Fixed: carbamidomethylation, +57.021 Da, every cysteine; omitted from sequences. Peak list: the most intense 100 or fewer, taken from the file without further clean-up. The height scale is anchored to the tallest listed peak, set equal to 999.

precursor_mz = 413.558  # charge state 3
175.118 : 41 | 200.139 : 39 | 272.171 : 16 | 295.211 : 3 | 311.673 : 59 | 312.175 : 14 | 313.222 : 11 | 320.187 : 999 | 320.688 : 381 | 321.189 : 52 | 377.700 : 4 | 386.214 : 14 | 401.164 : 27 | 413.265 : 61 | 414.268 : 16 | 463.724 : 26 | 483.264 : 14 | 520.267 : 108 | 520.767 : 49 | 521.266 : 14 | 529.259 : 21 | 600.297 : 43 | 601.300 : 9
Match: AKLGDDPRNPR - 0.95
Mods: none
Elemental formula: C51H87N19O17
Calculated mass: 1237.6527 Da
Matched intensity: 94%
Bond coverage: 7 of 10
Measured neutral mass: 1237.652 Da
Order taken from the database: A1-K2, G4-D5, P7-R8
Matched peaks: 175.118 [y(1)], 200.139 [b(2)], 272.171 [y(2)], 295.211 [b(3)-H2O], 311.673 [y(5)-NH3^2], 312.175 [y(5)-NH3^2 isotope], 313.222 [b(3)], 320.187 [y(5)^2], 320.688 [y(5)^2 isotope], 321.189 [y(5)^2 2nd isotope], 377.700 [y(6)^2], 386.214 [y(3)], 401.164 [internal LGDD], 463.724 [y(8)^2], 520.267 [y(9)^2], 520.767 [y(9)^2 isotope], 521.266 [y(9)^2 2nd isotope], 600.297 [b(6)], 601.300 [b(6) isotope]

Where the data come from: Enzymatic digestion was performed using trypsin. The instrument was Q Exactive.